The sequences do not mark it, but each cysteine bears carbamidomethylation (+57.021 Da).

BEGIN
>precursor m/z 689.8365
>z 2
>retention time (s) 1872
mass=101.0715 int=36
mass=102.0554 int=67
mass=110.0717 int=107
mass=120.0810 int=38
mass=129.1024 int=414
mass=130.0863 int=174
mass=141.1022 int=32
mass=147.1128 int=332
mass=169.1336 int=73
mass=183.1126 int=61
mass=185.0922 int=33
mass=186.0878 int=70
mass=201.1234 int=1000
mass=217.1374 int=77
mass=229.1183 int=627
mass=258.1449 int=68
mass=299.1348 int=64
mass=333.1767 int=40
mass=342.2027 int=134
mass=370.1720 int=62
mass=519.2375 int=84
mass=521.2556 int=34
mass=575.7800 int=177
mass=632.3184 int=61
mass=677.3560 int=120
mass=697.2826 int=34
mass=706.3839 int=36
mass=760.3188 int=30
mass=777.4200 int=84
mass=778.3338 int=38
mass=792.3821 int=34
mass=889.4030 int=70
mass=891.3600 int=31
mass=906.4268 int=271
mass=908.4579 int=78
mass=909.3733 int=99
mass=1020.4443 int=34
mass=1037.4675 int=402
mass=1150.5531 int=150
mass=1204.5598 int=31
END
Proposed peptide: DLLMNDRSTGEK (99%)
Elemental formula: C55H95N17O22S | Error: +1.9 ppm | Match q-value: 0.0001 | Taxon: Mus musculus | Observed mass: 1377.658 Da | Stretches of unproven order: S8-T9, G10-E11
Assignments:
147.1128  y1
333.1767  y3
521.2556  y5
677.3560  y6
792.3821  y7
906.4268  y8
1037.4675  y9
519.2375  y9^2
1150.5531  y10
575.7800  y10^2
632.3184  y11^2
229.1183  b2
342.2027  b3
129.1024  y1-H2O
130.0863  y1-NH3
258.1449  y2-H2O
889.4030  y8-NH3
1020.4443  y9-NH3
201.1234  a2
102.0554  imm(E)

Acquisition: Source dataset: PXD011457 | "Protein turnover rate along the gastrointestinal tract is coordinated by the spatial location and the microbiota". The sample comes from Mus musculus. Proteolysis: trypsin. How were the ions fragmented? By HCD.